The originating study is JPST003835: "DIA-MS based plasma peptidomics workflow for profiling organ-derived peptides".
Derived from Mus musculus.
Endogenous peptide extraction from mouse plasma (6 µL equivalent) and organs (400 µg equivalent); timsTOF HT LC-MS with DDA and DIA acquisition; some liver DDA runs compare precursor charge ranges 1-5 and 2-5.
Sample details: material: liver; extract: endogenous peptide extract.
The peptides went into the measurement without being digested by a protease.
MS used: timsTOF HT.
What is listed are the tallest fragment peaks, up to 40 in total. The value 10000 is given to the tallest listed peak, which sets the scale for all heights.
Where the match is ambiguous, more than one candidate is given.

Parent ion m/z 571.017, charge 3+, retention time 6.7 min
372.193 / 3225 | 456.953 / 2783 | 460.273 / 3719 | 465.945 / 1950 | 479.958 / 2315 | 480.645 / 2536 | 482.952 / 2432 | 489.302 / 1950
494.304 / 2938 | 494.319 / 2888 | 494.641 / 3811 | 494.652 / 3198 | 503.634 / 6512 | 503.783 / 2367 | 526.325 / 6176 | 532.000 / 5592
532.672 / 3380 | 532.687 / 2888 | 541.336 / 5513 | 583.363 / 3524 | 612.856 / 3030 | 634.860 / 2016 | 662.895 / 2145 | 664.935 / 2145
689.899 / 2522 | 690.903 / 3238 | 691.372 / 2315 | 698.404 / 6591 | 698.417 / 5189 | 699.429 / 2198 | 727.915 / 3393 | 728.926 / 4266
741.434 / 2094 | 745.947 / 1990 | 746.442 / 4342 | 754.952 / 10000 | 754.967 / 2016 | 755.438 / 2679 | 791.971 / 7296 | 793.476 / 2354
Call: KKGPTAAQAKSKQAILA
How sure: highly likely, 90%
Theoretical neutral mass: 1710.0152 Da
Explained intensity: 34%
Backbone bonds with an ion: 6 of 16
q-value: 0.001
Source protein: Endothelial differentiation-related factor 1 (Edf1, Q9JMG1)
Protein positions: 14-30
Neutral mass: 1710.029 Da
Order taken from the database: G3-A6, A7-Q13, L16-A17
Peaks accounted for: 494.304 b5-H2O, 583.363 b6, 662.895 b13++, 689.899 b14-NH3++, 690.903 y14-NH3++, 698.404 b14++, 727.915 y15++, 745.947 b15-H2O++, 746.442 b15-NH3++, 754.952 b15++, 791.971 y16++